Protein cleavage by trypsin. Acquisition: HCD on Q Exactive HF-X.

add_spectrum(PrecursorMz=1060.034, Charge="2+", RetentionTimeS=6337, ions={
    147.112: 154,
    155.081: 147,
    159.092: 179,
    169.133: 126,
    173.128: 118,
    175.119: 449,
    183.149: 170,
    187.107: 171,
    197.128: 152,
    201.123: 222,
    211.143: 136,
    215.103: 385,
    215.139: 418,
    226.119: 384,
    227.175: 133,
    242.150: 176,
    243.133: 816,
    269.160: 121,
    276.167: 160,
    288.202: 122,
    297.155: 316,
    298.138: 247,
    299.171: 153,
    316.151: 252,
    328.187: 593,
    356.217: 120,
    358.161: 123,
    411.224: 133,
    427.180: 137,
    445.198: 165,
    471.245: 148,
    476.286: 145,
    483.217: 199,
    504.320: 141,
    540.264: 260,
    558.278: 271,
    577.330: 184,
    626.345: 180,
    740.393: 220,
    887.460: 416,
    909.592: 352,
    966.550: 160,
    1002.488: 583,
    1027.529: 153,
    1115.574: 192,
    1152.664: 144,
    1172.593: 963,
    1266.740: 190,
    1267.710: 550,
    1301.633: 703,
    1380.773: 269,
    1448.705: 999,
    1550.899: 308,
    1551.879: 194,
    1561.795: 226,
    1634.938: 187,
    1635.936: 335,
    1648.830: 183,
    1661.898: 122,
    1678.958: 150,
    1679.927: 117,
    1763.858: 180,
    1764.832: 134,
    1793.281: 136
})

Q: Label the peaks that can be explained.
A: 175.119 is y1 +R | 276.167 is y2 +T | 476.286 is y4 +SI | 577.330 is y5 +T | 740.393 is y6 +Y | 887.460 is y7 +F | 1002.488 is y8 +D | 1115.574 is y9 +I | 1172.593 is y10 +G | 1301.633 is y11 +E | 1448.705 is y12 +F | 1561.795 is y13 +L | 1648.830 is y14 +S | 1763.858 is y15 +D | 243.133 is b2 +LE | 356.217 is b3 +I | 471.245 is b4 +D | 558.278 is b5 +S | 540.264 is b5-18 | 215.139 is a2 | 173.128 is internal SL-28 | 201.123 is internal SL | 298.138 is internal IDS-18 | 316.151 is internal IDS | 358.161 is internal EID

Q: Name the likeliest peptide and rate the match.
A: LEIDSLFEGIDFYTSITR 99%

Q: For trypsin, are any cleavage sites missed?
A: Count: 0.